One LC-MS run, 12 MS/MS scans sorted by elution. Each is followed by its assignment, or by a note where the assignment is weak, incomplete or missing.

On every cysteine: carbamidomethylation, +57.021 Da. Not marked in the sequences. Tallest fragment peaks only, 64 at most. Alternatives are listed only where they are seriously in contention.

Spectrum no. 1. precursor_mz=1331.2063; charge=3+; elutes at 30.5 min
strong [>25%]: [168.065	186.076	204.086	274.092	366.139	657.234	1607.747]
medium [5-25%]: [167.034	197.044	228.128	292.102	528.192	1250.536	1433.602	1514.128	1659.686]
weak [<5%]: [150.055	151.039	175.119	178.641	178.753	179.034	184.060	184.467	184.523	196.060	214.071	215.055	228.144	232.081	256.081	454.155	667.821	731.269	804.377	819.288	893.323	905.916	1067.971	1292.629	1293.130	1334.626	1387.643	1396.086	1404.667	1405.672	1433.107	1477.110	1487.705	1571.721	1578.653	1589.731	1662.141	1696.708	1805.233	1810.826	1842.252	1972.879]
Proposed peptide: unidentified

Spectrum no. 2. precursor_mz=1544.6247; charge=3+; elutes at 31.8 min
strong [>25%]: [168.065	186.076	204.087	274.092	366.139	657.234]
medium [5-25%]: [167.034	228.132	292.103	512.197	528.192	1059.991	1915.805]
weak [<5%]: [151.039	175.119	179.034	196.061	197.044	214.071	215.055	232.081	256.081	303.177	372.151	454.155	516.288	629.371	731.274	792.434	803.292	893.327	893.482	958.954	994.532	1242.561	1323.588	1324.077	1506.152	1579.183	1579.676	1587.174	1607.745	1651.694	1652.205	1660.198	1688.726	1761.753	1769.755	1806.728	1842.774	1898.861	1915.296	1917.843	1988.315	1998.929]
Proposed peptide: QDQCIYN[+2715.9626]TTYLNVQR, 90%
Matched intensity: 83%
Order not fixed by the main ion series: Q1-Q3, C4-N7, N12-V13
Peak labels: oxonium HexNAc-2H2O (168.065), y_1 (175.119), oxonium HexNAc-H2O (186.076), oxonium HexNAc (204.087), internal LN (228.132), oxonium NeuAc-H2O (274.092), oxonium NeuAc (292.103), y_2 (303.177), oxonium HexHexNAc (366.139), b_3 (372.151), oxonium HexHexNAcFuc (512.197), y_4 (516.288), oxonium Hex2HexNAc (528.192), y_5 (629.371), oxonium HexHexNAcNeuAc (657.234), y_6 (792.434), y_7 (893.482), y_8 (994.532), Y1²⁺ (1059.991), Y3²⁺ (1242.561), Y4²⁺ (1323.588)

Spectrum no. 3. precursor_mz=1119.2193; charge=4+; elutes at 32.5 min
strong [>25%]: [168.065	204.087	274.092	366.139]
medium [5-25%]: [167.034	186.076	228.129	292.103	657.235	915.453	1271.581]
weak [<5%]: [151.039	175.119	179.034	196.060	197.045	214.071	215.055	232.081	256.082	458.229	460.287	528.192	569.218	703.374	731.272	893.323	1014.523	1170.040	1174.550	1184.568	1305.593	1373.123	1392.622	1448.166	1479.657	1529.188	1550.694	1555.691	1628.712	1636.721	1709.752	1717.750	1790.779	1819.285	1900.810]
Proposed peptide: GLTFQQNASSMCVPDQDTAIR carrying about 2134 Da of N-glycan of unsettled composition, taking the precursor as the M+1 isotope peak, 90%
Peak labels: oxonium HexNAc-2H2O (168.065), y_1 (175.119), oxonium HexNAc-H2O (186.076), oxonium HexNAc (204.087), oxonium HexHexNAc (366.139), y_8²⁺ (458.229), y_4 (460.287), oxonium Hex2HexNAc (528.192), y_6 (703.374), y_8 (915.453), y_9 (1014.523), Y0²⁺ (1170.040), y_10 (1174.550), Y1²⁺ (1271.581), y_11 (1305.593), Y2²⁺ (1373.123), y_12 (1392.622), y_13 (1479.657), y_14 (1550.694), b_15 (1636.721)

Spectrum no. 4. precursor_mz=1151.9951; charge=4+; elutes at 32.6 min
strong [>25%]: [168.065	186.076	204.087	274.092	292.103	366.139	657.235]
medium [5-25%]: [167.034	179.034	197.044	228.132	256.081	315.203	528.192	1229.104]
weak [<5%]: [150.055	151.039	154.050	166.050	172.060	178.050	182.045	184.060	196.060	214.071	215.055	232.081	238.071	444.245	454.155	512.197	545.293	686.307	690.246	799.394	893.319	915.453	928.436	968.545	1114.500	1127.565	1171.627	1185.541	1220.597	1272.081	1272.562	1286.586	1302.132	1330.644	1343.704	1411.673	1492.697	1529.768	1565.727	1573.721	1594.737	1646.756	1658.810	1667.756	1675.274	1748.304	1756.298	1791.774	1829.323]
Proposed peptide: ADGTVNQIEGEATPVN[+2350.8304]LTEPAK, 90%
Matched intensity: 79%
Order not fixed by the main ion series: A1-Q7, G10-E11, P14-L17, P20-K22
Peak labels: oxonium HexNAc-2H2O (168.065), oxonium HexNAc-H2O (186.076), oxonium HexNAc (204.087), internal NL (228.132), oxonium NeuAc-H2O (274.092), oxonium NeuAc (292.103), y_3 (315.203), oxonium HexHexNAc (366.139), y_4 (444.245), oxonium HexHexNAcFuc (512.197), oxonium Hex2HexNAc (528.192), y_5 (545.293), oxonium HexHexNAcNeuAc (657.235), b_7 (686.307), b_8 (799.394), b_9 (928.436), y_9 (968.545), b_11 (1114.500), Y0²⁺ (1127.565), b_12 (1185.541), Y1²⁺ (1229.104), b_13 (1286.586), Y1+Fuc²⁺ (1302.132), Y2²⁺ (1330.644), Y3²⁺ (1411.673), Y4²⁺ (1492.697), Y5²⁺ (1573.721)

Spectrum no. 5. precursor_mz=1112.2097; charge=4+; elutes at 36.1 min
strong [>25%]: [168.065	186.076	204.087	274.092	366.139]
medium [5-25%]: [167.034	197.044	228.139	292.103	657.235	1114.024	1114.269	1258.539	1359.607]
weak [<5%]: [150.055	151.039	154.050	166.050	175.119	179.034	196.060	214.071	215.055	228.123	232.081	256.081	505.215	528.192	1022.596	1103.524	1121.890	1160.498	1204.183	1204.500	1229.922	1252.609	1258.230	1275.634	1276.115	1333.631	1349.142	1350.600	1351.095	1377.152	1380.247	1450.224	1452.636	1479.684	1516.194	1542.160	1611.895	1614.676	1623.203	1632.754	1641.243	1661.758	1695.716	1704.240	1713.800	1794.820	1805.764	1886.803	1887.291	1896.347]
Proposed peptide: no reliable match

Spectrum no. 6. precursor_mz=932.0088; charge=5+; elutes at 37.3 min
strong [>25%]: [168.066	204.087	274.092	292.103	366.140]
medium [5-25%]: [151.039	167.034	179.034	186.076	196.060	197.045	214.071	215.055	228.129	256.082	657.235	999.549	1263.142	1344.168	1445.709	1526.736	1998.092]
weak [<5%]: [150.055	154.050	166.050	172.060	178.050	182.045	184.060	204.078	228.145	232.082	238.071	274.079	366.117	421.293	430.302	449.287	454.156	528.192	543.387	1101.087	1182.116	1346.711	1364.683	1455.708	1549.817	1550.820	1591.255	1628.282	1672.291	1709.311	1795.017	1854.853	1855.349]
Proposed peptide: VVLHPN[+2861.0001]YSQVDIGLIK, 90%
Matched intensity: 73%
Order not fixed by the main ion series: V1-H4, P5-D11, G13-K16
Peak labels: oxonium HexNAc-2H2O (168.066), oxonium HexNAc-H2O (186.076), oxonium HexNAc (204.087), oxonium NeuAc-H2O (274.092), oxonium NeuAc (292.103), oxonium HexHexNAc (366.140), a_4 (421.293), y_4 (430.302), b_4 (449.287), oxonium Hex2HexNAc (528.192), y_5 (543.387), oxonium HexHexNAcNeuAc (657.235), Y1²⁺ (999.549), Y2²⁺ (1101.087), Y3²⁺ (1182.116), Y4²⁺ (1263.142), Y5²⁺ (1344.168), y_12 (1346.711), Y0 (1795.017), Y1 (1998.092)

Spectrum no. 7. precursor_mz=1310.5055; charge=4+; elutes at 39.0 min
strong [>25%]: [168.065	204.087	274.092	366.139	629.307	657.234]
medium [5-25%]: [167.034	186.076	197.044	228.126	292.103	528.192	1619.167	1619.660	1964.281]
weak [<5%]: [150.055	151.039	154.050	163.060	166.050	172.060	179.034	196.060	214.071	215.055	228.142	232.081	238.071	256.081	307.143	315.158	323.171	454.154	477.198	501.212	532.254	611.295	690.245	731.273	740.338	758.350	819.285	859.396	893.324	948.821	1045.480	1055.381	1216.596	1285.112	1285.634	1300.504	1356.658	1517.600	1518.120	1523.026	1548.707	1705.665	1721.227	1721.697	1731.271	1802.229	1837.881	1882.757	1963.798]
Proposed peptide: SPYEM[+15.9949]FGDEEVMCLNGN[+2204.7724]WTEPPQCK, 90%
Matched intensity: 81%
Order not fixed by the main ion series: S1-E4, M5-V11, M12-N17, P22-Q23, C24-K25
Peak labels: oxonium HexNAc-2H2O (168.065), oxonium HexNAc-H2O (186.076), oxonium HexNAc (204.087), oxonium NeuAc-H2O (274.092), oxonium NeuAc (292.103), y_2 (307.143), y_5²⁺ (315.158), internal PPQ (323.171), oxonium HexHexNAc (366.139), b_4 (477.198), oxonium Hex2HexNAc (528.192), y_4 (532.254), y_5 (629.307), oxonium HexHexNAcNeuAc (657.234), y_6-H2O (740.338), y_6 (758.350), y_7 (859.396), y_8 (1045.480), b_11 (1300.504), Y1²⁺ (1619.167), Y1²⁺ isotope (1619.660), Y4²⁺ (1882.757)

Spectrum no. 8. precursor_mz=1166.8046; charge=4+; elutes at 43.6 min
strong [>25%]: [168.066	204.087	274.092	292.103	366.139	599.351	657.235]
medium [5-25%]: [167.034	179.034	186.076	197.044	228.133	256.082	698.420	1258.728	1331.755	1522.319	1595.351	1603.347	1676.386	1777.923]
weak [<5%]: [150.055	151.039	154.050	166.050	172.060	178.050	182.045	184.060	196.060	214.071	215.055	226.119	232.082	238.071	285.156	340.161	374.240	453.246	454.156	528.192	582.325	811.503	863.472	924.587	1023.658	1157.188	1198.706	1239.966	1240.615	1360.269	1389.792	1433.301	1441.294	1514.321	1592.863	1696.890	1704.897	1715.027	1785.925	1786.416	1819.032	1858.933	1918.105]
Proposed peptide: VGQLQLSHN[+2350.8304]LSLVILVPQNLK, 90%
Matched intensity: 79%
Order not fixed by the main ion series: V1-Q3, L4-H8, N9-L12, P17-Q18, N19-K21
Peak labels: oxonium HexNAc-2H2O (168.066), oxonium HexNAc-H2O (186.076), oxonium HexNAc (204.087), internal PQ (226.119), internal NL (228.133), oxonium NeuAc-H2O (274.092), b_3 (285.156), oxonium NeuAc (292.103), internal PQN (340.161), oxonium HexHexNAc (366.139), y_3 (374.240), internal PQNL (453.246), oxonium Hex2HexNAc (528.192), y_5-NH3 (582.325), y_5 (599.351), oxonium HexHexNAcNeuAc (657.235), y_6 (698.420), y_7 (811.503), b_8 (863.472), y_8 (924.587), y_9 (1023.658), Y0²⁺ (1157.188), Y1²⁺ (1258.728), Y1+Fuc²⁺ (1331.755), Y2²⁺ (1360.269), b_13 (1389.792), Y2+Fuc²⁺ (1433.301), Y3²⁺ (1441.294), Y4²⁺ (1522.319), Y5²⁺ (1603.347), b_16 (1715.027)

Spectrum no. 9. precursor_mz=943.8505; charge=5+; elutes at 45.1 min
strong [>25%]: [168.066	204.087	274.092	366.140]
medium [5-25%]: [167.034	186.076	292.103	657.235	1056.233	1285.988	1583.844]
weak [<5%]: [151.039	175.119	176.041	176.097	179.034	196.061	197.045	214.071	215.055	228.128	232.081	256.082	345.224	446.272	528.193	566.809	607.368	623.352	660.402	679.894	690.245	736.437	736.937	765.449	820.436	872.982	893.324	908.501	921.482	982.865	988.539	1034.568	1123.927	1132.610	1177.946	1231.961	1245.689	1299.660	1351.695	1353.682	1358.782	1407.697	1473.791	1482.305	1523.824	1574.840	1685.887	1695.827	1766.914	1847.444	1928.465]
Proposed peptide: LSLHRPALEDLLLGSEAN[+1751.6242]LTCTLTGLR, 90%
Matched intensity: 86%
Order not fixed by the main ion series: L1-R5, P6-D10, G14-E16, T22-L23, G25-L26
Peak labels: oxonium HexNAc-2H2O (168.066), y_1 (175.119), oxonium HexNAc-H2O (186.076), oxonium HexNAc (204.087), oxonium NeuAc-H2O (274.092), oxonium NeuAc (292.103), y_3 (345.224), oxonium HexHexNAc (366.140), y_4 (446.272), oxonium Hex2HexNAc (528.193), b_10²⁺ (566.809), b_5 (607.368), b_11²⁺ (623.352), oxonium HexHexNAcNeuAc (657.235), y_6 (660.402), b_12²⁺ (679.894), b_13²⁺ (736.437), b_13²⁺ isotope (736.937), y_7 (820.436), b_16²⁺ (872.982), b_17²⁺ (908.501), y_8 (921.482), Y0³⁺ (988.539), y_9 (1034.568), Y1³⁺ (1056.233), Y2³⁺ (1123.927), b_10 (1132.610), Y3³⁺ (1177.946), Y4³⁺ (1231.961), b_11 (1245.689), Y5³⁺ (1285.988), b_12 (1358.782), Y0²⁺ (1482.305), Y1²⁺ (1583.844), Y4²⁺ (1847.444), Y5²⁺ (1928.465)

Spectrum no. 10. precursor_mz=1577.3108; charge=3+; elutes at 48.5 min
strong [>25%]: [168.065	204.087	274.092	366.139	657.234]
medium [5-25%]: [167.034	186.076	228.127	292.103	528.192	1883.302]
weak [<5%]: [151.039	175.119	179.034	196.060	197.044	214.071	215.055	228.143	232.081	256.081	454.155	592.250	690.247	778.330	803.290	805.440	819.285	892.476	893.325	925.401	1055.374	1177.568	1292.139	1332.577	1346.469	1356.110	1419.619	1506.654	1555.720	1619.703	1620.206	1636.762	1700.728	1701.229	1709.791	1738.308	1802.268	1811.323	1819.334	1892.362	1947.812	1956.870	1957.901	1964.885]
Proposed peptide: QLEEFLNQSSPFYFWMNGDR with an N-glycan of about 2222 Da, composition not settled, 90%
Peak labels: oxonium HexNAc-2H2O (168.065), y_1 (175.119), oxonium HexNAc-H2O (186.076), oxonium HexNAc (204.087), oxonium NeuAc-H2O (274.092), oxonium NeuAc (292.103), oxonium HexHexNAc (366.139), oxonium Hex2HexNAc (528.192), y_5 (592.250), oxonium HexHexNAcNeuAc (657.234), y_6 (778.330), y_7 (925.401), y_10 (1332.577), Y1²⁺ (1356.110), y_11 (1419.619), y_12 (1506.654), Y4²⁺ (1619.703), Y4²⁺ isotope (1620.206), Y5²⁺ (1700.728), Y5²⁺ isotope (1701.229)

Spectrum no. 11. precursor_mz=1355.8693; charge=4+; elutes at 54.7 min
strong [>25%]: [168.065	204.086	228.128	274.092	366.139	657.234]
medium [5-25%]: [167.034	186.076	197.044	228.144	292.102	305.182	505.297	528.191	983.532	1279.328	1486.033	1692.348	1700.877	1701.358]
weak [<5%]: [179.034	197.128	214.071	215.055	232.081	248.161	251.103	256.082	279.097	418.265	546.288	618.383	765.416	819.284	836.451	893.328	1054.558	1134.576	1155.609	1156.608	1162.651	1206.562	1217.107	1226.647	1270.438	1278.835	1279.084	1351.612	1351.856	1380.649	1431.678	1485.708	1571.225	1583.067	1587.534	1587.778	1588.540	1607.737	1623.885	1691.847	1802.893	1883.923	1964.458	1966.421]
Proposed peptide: not identified

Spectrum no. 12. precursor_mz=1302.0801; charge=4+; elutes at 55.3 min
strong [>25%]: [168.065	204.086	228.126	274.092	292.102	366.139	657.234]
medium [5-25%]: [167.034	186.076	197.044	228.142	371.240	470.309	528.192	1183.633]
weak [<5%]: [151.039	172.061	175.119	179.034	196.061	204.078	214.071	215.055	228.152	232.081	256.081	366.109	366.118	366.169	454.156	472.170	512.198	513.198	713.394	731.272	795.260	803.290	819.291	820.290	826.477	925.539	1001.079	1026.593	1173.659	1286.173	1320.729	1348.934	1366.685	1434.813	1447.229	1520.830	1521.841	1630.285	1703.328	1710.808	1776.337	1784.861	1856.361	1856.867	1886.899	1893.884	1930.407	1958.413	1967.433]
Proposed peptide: VSNQTLSLFFTVLQDVPVR plus an N-glycan near 3042 Da; its composition is open, 90%
Peak labels: oxonium HexNAc-2H2O (168.065), y_1 (175.119), oxonium HexNAc-H2O (186.076), oxonium HexNAc (204.086), oxonium HexHexNAc (366.139), y_3 (371.240), y_4 (470.309), oxonium Hex2HexNAc (528.192), y_6 (713.394), y_7 (826.477), y_8 (925.539), y_9 (1026.593), y_10 (1173.659), Y1²⁺ (1183.633), y_11 (1320.729), Y4²⁺ (1447.229)

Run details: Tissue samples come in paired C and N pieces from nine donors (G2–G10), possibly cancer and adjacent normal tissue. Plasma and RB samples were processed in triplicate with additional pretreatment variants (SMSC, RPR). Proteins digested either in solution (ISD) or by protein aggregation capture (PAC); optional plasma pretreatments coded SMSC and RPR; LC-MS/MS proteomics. Proteolytic enzyme: trypsin. MS/MS fragmentation: HCD.